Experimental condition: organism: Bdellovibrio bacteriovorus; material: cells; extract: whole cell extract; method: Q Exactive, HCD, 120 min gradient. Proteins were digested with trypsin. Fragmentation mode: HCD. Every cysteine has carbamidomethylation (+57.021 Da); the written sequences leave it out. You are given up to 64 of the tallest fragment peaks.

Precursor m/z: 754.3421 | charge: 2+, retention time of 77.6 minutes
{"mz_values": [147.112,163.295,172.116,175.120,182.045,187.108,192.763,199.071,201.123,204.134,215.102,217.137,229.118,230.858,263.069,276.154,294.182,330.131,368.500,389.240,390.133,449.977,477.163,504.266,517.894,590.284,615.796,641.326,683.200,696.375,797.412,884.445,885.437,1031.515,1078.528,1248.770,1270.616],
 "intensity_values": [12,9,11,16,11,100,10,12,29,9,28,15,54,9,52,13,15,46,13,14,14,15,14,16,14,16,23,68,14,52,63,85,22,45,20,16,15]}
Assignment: DVDM(+15.99)FSGVHDIEK (prob. 0.99)
Elemental formula: C64H98N16O24S
Cleavages seen: 10 of 12
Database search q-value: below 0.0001
Organism: Bdellovibrio bacteriovorus
Neutral mass: 1506.670 Da
Residues whose order the peaks leave open: D1-V2, G7-V8
Ion assignments: [(147.11, "y1"), (276.15, "y2"), (389.24, "y3"), (504.27, "y4"), (641.33, "y5"), (797.41, "y7"), (884.45, "y8"), (1031.52, "y9"), (215.10, "b2"), (330.13, "b3"), (477.16, "b4"), (187.11, "a2"), (201.12, "internal-DI-CO"), (229.12, "internal-DI"), (263.07, "internal-DM(+15.99)")]